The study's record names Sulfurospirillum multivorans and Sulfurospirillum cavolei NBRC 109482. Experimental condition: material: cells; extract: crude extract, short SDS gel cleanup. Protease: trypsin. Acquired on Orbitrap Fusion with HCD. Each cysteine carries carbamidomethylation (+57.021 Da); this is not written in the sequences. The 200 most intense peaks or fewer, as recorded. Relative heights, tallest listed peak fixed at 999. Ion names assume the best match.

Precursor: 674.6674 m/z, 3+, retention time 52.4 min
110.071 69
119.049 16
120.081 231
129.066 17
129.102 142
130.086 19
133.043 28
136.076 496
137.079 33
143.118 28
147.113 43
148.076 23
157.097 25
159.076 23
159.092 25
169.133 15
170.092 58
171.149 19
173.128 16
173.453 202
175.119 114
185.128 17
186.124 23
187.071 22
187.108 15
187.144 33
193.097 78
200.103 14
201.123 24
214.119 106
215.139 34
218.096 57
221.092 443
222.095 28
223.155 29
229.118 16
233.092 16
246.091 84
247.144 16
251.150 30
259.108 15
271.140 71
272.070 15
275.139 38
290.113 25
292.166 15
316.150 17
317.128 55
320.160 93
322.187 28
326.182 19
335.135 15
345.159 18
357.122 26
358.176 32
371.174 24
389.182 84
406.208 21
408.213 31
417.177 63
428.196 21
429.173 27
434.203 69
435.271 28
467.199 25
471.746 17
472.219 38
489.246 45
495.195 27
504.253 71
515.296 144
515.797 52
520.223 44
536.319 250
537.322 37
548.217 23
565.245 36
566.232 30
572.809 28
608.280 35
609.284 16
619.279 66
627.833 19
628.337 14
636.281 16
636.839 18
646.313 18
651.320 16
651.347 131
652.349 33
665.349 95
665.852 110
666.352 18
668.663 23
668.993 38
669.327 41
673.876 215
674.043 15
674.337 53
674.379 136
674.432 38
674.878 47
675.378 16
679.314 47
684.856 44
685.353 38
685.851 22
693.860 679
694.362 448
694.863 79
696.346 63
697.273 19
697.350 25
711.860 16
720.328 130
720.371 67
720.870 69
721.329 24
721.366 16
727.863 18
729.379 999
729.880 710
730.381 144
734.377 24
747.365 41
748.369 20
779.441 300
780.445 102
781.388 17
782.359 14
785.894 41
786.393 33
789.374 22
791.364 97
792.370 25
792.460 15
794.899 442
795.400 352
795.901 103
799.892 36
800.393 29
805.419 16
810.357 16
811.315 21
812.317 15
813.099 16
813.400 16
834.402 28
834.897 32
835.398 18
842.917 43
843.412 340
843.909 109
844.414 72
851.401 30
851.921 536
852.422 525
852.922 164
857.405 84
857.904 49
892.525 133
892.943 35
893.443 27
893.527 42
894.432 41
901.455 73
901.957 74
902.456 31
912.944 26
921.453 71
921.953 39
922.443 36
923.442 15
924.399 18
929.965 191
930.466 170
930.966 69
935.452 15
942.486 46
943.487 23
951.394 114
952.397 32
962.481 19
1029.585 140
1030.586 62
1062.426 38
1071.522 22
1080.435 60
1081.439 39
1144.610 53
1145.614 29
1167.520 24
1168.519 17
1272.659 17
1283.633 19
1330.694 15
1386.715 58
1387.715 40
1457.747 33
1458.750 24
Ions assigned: 175.119: y1 +R | 322.187: y2 +F | 435.271: y3 +L | 536.319: y4 +T | 651.347: y5 +D | 779.441: y6 +K | 892.525: y7 +I | 1029.585: y8 +H | 515.296: y8^2 | 1144.610: y9 +D | 572.809: y9^2 | 1272.659: y10 +Q | 636.839: y10^2 | 665.349: y11^2 +G | 1386.715: y12 +G | 693.860: y12^2 | 1457.747: y13 +A | 729.379: y13^2 | 794.899: y14^2 +M | 851.921: y15^2 +N | 901.455: y16^2 +V | 929.965: y17^2 +G | 221.092: b2 +YG | 320.160: b3 +V | 434.203: b4 +N | 565.245: b5 +M | 636.281: b6 +A | 627.833: y10-18^2 | 684.856: y12-18^2 | 720.371: y13-18^2 | 720.870: y13-17^2 | 785.894: y14-18^2 | 842.917: y15-18^2 | 843.412: y15-17^2 | 892.943: y16-17^2 | 921.453: y17-17^2 | 417.177: b4-17 | 548.217: b5-17 | 193.097: a2 | 292.166: a3 | 406.208: a4 | 668.663: precursor-18^3 | 668.993: precursor-17^3 | 129.066: internal AG | 129.102: internal GV-28 | 157.097: internal GV | 186.124: internal VN-28 | 187.144: internal TL-28 | 214.119: internal VN | 215.139: internal TL | 218.096: internal NM-28 | 223.155: internal HI-28 | 246.091: internal NM | 251.150: internal HI | 271.140: internal GVN | 317.128: internal NMA | 345.159: internal VNM | 110.071: H immonium | 120.081: F immonium | 136.076: Y immonium | 137.079: Y immonium+i | 222.095: b2+i | 515.797: y8^2+i | 537.322: y4+i | 628.337: y10-18^2+i | 652.349: y5+i | 665.852: y11^2+i | 666.352: y11^2+2i | 669.327: precursor-17^3+i | 685.353: y12-18^2+i | 685.851: y12-18^2+2i | 694.362: y12^2+i | 694.863: y12^2+2i | 721.366: y13-17^2+i | 729.880: y13^2+i | 730.381: y13^2+2i | 780.445: y6+i | 786.393: y14-18^2+i | 795.400: y14^2+i | 795.901: y14^2+2i | 843.909: y15-17^2+i | 844.414: y15-17^2+2i | 852.422: y15^2+i | 852.922: y15^2+2i | 893.443: y16-17^2+i | 893.527: y7+i | 901.957: y16^2+i | 902.456: y16^2+2i | 921.953: y17-17^2+i | 930.466: y17^2+i | 930.966: y17^2+2i | 1030.586: y8+i | 1145.614: y9+i | 1387.715: y12+i | 1458.750: y13+i
Peptide: YGVNMAGGQDHIKDTLFR
Reliability: 0.99
PTMs: none | Molecular formula: C88H136N26O27S | Cleavages seen: 17 of 17 | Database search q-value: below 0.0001 | Protein: Aminotransferase (SMUL_2665, A0AA86ANF0) | Location: 306-323 | Protein's organism: Sulfurospirillum multivorans